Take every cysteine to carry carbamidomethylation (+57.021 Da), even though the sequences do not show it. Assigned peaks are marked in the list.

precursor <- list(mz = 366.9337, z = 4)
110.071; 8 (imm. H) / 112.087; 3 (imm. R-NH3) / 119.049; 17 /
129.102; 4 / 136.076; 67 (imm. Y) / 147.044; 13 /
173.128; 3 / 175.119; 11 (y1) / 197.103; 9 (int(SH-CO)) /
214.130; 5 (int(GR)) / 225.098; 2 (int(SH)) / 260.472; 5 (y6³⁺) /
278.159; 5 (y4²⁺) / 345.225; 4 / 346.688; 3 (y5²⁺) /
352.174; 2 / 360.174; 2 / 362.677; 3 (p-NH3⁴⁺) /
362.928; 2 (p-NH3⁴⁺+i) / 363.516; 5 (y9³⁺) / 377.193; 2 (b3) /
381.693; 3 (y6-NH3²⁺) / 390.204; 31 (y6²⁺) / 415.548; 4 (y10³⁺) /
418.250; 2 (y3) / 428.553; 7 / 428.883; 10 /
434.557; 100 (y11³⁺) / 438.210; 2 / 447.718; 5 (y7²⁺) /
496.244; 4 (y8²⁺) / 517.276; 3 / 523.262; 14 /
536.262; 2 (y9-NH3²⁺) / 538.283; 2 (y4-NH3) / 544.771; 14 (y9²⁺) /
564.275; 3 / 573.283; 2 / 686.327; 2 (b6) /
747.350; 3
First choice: YGRPPDSHHSRR 90%
Theoretical neutral mass: 1463.7130 Da; Mass error: -5.0 ppm; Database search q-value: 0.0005; Species: Homo sapiens

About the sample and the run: The sample was sourced from Homo sapiens. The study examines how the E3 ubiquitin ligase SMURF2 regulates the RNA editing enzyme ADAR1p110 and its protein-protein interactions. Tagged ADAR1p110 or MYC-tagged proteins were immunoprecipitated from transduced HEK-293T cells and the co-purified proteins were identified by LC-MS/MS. Recorded for this sample: strain: HEK-293T; material: cells. Digestion: trypsin. Run on Q Exactive, fragmented with HCD.